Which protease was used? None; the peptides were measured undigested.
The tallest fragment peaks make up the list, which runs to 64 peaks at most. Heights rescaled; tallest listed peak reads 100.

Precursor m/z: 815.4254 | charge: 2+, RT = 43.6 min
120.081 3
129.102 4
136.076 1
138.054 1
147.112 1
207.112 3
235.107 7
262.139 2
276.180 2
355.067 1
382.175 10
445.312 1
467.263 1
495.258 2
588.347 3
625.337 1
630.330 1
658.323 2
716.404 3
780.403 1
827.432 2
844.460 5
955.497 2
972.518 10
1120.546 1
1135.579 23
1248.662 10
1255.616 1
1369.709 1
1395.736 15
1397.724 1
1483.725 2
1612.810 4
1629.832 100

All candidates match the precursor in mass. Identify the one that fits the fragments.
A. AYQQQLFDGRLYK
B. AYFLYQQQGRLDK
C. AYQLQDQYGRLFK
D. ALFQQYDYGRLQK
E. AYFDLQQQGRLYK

AYFLYQQQGRLDK (B).

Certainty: very high, 99%
Peak annotations: parent at 1629.832 | y9 at 1135.579 | y11 at 1395.736 | y10 at 1248.662 | y8 at 972.518 | b3 at 382.175 | b2 at 235.107 | y7 at 844.460 | y1-H2O at 129.102 | F immonium at 120.081 | a2 at 207.112 | y6 at 716.404 | y5 at 588.347 | b4 at 495.258 | y8-NH3 at 955.497 | b12 at 1483.725 | b5 at 658.323 | y7-NH3 at 827.432 | y2 at 262.139 | Y immonium at 136.076 | a5 at 630.330 | y1 at 147.112 | a4 at 467.263 | b10 at 1255.616